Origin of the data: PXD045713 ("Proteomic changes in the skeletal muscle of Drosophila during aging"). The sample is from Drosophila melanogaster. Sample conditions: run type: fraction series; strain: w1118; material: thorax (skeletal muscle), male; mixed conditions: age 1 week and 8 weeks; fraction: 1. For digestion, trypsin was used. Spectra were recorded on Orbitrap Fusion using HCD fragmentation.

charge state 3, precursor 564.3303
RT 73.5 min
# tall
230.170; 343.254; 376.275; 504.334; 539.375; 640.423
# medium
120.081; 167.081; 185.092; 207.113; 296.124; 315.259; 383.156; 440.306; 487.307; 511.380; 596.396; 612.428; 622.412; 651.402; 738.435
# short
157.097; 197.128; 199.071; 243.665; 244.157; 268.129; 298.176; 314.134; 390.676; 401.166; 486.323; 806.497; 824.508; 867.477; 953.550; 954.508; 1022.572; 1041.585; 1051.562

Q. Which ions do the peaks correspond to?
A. y1 +K(tmt) at 376.28, y2 +Q at 504.33, y3 +F at 651.40, y4 +S at 738.44, y5 +E at 867.48, y6 +S at 954.51, y7 +P at 1051.56, b1 +(tmt)-I at 343.25, b2 +P at 440.31, b3 +V at 539.38, b4 +T at 640.42, b6 +PS at 824.51, b7 +E at 953.55, y2-H2O at 486.32, y2-NH3 at 487.31, y2-NH3^2 at 244.16, b4-H2O at 622.41, b6-H2O at 806.50, b8-H2O at 1022.57, a1 at 315.26, a3 at 511.38, a4 at 612.43, PS-CO internal at 157.10, PS-H2O internal at 167.08, PS internal at 185.09, PV internal at 197.13, PSE-H2O internal at 296.12, PVT internal at 298.18, PSE internal at 314.13, PSES internal at 401.17, immonium F at 120.08, intact tag at 230.17

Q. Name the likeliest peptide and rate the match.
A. (tmt)-IPVTPSESFQK(tmt)
Probability: 99%

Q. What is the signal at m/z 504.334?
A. What appears at m/z 504.334 is y2, namely the last 2 residues (QK), charge 1+.

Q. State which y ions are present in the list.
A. y1, y2, y3, y4, y5, y6 and y7.

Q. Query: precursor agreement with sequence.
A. m/z (calc) = 564.3308; error = -1.0 ppm.